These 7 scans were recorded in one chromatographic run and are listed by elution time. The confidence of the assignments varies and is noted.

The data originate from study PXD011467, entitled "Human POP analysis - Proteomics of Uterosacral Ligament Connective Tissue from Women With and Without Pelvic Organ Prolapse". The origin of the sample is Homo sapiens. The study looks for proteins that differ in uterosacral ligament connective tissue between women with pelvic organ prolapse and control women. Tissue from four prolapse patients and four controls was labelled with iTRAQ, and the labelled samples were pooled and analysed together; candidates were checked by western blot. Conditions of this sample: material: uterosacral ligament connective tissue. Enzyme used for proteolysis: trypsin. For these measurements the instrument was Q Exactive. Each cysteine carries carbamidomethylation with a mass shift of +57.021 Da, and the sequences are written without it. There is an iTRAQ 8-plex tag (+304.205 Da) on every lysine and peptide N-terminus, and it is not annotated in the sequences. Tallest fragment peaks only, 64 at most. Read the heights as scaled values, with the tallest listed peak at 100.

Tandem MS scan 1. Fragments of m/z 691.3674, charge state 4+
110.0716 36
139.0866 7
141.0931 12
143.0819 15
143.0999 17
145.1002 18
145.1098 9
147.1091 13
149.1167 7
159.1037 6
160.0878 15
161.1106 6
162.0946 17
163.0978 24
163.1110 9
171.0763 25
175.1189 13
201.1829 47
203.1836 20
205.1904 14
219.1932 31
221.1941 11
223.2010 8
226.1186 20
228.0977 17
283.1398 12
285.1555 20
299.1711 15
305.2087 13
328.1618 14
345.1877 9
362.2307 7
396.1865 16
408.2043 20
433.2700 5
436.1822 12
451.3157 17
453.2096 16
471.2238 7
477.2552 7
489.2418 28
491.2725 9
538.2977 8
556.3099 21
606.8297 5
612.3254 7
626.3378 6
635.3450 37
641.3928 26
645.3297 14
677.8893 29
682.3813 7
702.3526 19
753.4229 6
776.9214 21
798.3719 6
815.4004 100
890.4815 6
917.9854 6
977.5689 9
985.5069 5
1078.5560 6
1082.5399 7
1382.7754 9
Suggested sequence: unknown
Observed mass: 2761.440 Da

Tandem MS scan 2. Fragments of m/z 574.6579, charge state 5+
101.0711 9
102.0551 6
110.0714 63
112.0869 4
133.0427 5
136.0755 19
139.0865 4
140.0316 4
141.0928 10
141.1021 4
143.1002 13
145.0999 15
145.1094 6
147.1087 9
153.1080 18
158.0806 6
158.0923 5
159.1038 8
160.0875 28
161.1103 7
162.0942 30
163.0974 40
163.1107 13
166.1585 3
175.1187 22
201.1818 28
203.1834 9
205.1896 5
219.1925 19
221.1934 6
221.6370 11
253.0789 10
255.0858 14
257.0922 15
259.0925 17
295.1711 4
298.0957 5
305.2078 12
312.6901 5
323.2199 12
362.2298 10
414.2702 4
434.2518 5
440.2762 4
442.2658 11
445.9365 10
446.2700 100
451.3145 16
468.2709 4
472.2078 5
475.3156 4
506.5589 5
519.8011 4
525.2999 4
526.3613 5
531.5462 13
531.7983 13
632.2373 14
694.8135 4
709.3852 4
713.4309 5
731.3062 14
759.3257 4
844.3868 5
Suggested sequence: HFATSCHQDEYSQQIVCHCR isolated at M+2
Reliability: 0.70
Alternative assignments: HFATSCHQDEYSQQ[Deamidated]IVCHCR isolated at M+1 [0.10]; HFATSCHQDEYSQ[Deamidated]QIVCHCR isolated at M+1 [0.05]
Organism: Homo sapiens | Observed mass: 2868.253 Da (M+2 peak)
What each peak is for the leading candidate: Q immonium = 101.0711 | E immonium = 102.0551 | H immonium = 110.0714 | R-NH3 immonium = 112.0869 | C(cam) immonium = 133.0427 | Y immonium = 136.0755 | y1-NH3 = 158.0923 | y1 = 175.1187 | b1^2+ = 221.6370 | b2^2+ = 295.1711 | cleaved tag = 305.2078 | a1 = 414.2702 | b1 = 442.2658 | y3 = 472.2078 | b10^3+ = 506.5589 | y4 = 632.2373 | b9^2+ = 694.8135 | y5 = 731.3062 | b10^2+ = 759.3257 | y6 = 844.3868

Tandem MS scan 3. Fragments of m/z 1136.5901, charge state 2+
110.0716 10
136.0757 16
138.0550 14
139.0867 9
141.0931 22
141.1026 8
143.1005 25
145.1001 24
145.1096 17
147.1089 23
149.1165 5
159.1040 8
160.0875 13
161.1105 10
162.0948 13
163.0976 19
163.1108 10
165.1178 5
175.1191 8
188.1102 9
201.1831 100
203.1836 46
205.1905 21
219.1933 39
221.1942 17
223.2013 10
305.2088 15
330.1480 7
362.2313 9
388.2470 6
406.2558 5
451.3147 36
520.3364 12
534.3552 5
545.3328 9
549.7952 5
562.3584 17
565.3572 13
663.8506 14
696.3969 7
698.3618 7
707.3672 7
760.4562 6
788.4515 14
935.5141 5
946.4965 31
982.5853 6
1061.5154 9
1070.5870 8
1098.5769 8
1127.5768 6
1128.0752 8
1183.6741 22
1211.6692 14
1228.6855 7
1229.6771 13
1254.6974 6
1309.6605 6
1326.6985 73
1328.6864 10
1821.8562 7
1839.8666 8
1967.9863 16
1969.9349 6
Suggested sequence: TRPEFYLN[Deamidated]SYMNK
Reliability: 0.99
Alternative assignments: none close
Share of listed intensity explained: 39% | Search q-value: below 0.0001 | Organism: Homo sapiens | Observed mass: 2271.166 Da
What each peak is: Y immonium = 136.0757 | cleaved tag = 305.2088 | b1 = 406.2558 | y1 = 451.3147 | a2 = 534.3552 | b2-NH3 = 545.3328 | b6^2+ = 549.7952 | b2 = 562.3584 | y2 = 565.3572 | b8^2+ = 663.8506 | y3 = 696.3969 | b9-H2O^2+ = 698.3618 | b9^2+ = 707.3672 | a4 = 760.4562 | b4 = 788.4515 | b5 = 935.5141 | y5 = 946.4965 | y6 = 1061.5154 | a6 = 1070.5870 | b6 = 1098.5769 | p-H2O^2+ = 1127.5768 | p-NH3^2+ = 1128.0752 | a7 = 1183.6741 | b7 = 1211.6692 | b8-NH3 = 1309.6605 | b8 = 1326.6985 | b12 = 1821.8562

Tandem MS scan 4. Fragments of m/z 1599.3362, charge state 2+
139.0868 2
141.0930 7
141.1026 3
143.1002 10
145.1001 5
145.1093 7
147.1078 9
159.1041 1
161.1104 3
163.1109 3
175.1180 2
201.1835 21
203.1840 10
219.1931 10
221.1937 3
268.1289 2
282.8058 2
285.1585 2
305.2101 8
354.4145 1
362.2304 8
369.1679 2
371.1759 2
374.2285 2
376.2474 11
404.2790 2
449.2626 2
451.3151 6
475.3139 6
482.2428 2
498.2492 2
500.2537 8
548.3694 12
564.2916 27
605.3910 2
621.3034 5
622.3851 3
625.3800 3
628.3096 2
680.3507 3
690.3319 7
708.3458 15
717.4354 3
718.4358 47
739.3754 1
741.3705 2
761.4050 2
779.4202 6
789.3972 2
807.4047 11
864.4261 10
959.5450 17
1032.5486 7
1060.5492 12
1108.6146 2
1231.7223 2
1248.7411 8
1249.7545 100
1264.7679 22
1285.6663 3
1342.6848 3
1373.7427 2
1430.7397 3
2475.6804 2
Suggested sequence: GSDGSVGPVGPAGPIGSAGPP[Oxidation]GFP[Oxidation]GAP[Oxidation]GPK
Reliability: 0.70
Alternative assignments: none close
Observed mass: 3196.658 Da
What each peak is: int(GPP[Oxidation]) = 268.1289 | cleaved tag = 305.2101 | b1 = 362.2304 | b2 = 449.2626 | y1 = 451.3151 | y2 = 548.3694 | b3 = 564.2916 | y3 = 605.3910 | b4 = 621.3034 | a5 = 680.3507 | b5-H2O = 690.3319 | b5 = 708.3458 | y4 = 718.4358 | a6 = 779.4202 | b6-H2O = 789.3972 | b6 = 807.4047 | b7 = 864.4261 | y7 = 959.5450 | y20-NH3^2+ = 1032.5486 | b9 = 1060.5492 | b12 = 1285.6663 | b13 = 1342.6848 | y11 = 1373.7427 | y12 = 1430.7397

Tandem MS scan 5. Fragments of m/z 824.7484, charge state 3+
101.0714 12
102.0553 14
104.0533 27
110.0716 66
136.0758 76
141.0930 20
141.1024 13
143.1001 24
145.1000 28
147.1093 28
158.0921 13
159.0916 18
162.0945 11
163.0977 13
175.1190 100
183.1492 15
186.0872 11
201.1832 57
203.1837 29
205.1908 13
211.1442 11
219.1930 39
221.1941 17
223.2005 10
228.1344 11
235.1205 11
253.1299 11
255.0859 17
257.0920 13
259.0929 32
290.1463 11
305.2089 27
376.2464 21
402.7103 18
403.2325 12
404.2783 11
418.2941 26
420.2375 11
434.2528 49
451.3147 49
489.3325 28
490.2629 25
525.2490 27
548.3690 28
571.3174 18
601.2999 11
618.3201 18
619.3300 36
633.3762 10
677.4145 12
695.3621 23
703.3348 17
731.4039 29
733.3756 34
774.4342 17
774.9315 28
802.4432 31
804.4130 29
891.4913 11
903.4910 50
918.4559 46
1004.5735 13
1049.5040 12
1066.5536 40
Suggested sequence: EGQNANMENLYTALQSIDR isolated at M+1
Reliability: 0.90
Alternative assignments: none close
Share of listed intensity explained: 44% | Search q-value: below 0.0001 | Organism: Homo sapiens | Observed mass: 2471.223 Da (M+1 peak)
What each peak is: Q immonium = 101.0714 | E immonium = 102.0553 | M immonium = 104.0533 | Y immonium = 136.0758 | y1-NH3 = 158.0921 | y1 = 175.1190 | int(GQ) = 186.0872 | int(NL) = 228.1344 | y2 = 290.1463 | y3 = 403.2325 | b1 = 434.2528 | y4 = 490.2629 | y5-NH3 = 601.2999 | y5 = 618.3201 | b3 = 619.3300 | y6 = 731.4039 | b4 = 733.3756 | y7 = 802.4432 | b5 = 804.4130 | y8 = 903.4910 | b6 = 918.4559 | b7 = 1049.5040 | y9 = 1066.5536

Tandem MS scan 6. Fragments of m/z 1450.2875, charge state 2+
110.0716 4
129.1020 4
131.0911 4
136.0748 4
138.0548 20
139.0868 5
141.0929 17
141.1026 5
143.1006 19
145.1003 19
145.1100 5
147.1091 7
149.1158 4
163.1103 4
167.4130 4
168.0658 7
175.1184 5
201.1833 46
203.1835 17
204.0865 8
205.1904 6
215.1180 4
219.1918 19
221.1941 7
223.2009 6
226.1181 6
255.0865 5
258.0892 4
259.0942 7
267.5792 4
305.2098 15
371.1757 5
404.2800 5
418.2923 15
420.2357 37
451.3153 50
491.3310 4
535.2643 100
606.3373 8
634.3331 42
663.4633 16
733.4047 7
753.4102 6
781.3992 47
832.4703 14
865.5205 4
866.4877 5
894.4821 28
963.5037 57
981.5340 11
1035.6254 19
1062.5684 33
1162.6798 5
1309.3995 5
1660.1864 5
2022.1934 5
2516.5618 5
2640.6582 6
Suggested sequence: DDVFLSVPCILGQN[Deamidated]GISDLVK isolated at M+1
Reliability: 0.85
Alternative assignments: none close
Share of listed intensity explained: 56% | Organism: Homo sapiens | Observed mass: 2898.560 Da (M+1 peak)
What each peak is: int(PC) = 258.0892 | cleaved tag = 305.2098 | int(PCI) = 371.1757 | b1 = 420.2357 | y1 = 451.3153 | b2 = 535.2643 | a3 = 606.3373 | b3 = 634.3331 | y3 = 663.4633 | b4 = 781.3992 | y5 = 865.5205 | a5 = 866.4877 | b5 = 894.4821 | b6-H2O = 963.5037 | y7 = 1035.6254 | b7-H2O = 1062.5684

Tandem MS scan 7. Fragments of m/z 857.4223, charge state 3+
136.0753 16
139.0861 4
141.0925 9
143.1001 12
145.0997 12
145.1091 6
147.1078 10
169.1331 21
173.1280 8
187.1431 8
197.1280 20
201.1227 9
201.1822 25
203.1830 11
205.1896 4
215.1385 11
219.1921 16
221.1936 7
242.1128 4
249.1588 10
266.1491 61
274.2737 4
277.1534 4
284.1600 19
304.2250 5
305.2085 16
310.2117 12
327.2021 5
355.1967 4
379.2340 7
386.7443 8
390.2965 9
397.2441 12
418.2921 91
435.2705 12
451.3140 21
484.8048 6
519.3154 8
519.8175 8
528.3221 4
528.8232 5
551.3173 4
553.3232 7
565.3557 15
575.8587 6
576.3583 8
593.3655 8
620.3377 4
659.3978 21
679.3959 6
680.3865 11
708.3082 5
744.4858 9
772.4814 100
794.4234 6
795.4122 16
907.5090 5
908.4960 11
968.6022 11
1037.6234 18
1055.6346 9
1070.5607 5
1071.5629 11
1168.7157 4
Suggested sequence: TFPGFFSPMLGEFVSETESR isolated at M+1
Reliability: 0.60
Alternative assignments: none close
Observed mass: 2569.245 Da (M+1 peak)
What each peak is: b2 = 553.3232 | y6 = 708.3082 | b7-H2O = 1070.5607 | b7-H2O iso1 = 1071.5629